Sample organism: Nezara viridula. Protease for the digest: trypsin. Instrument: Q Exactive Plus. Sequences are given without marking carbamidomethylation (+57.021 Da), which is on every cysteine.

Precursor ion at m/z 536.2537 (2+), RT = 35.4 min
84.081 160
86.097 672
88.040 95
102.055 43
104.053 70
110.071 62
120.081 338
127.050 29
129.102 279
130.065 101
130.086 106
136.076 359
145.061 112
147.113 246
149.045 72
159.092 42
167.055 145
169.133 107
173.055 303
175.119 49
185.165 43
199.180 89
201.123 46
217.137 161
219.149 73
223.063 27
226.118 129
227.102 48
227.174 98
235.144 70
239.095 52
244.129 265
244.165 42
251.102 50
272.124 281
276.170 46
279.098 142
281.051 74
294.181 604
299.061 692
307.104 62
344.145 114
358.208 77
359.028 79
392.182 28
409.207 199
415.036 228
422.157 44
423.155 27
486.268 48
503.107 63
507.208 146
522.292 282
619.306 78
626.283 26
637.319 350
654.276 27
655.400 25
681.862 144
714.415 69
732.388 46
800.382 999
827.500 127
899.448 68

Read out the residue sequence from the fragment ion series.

The 2+ precursor at m/z 536.2537 corresponds to a neutral mass of 1070.493 Da.

y ladder from the C-terminus, baseline water + proton = 19.018:
y1 147.113: +128.095 = K
y2 294.181: +147.068 = F
y3 409.207: +115.026 = D
y4 522.292: +113.085 = L/I
y5 637.319: +115.027 = D
y6 800.382: +163.063 = Y
y7 899.448: +99.066 = V
MH+ exceeds the last y ion by 172.05, corresponding to a mass that would fit D + G

Take a proton (1.007) as the start and read the b series from the N-terminus:
b2 173.055: +172.048 = a mass that would fit D + G
b3 272.124: +99.069 = V

So far the sequence reads [172.048 Da]VYDLDFK, with masses in place of the unread parts. I and L are not distinguished.

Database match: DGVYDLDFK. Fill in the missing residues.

Gap 172.048 -> DG (172.048)
Its calculated mass is 1070.492 Da, and the precursor gives 1070.493.

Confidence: 99%
Fragment assignments: 147.113 [y1]; 294.181 [y2]; 409.207 [y3]; 522.292 [y4]; 637.319 [y5]; 800.382 [y6]; 899.448 [y7]; 173.055 [b2]; 272.124 [b3]; 129.102 [y1-H2O]; 130.086 [y1-NH3]; 276.170 [y2-H2O]; 392.182 [y3-NH3]; 619.306 [y5-H2O]; 88.040 [a1]; 145.061 [a2]; 244.129 [a3]; 251.102 [int YD-CO]; 279.098 [int YD]; 344.145 [int DLD]; 507.208 [int YDLD]; 84.081 [Imm-K-NH3]; 86.097 [Imm-L/I]; 120.081 [Imm-F]; 136.076 [Imm-Y]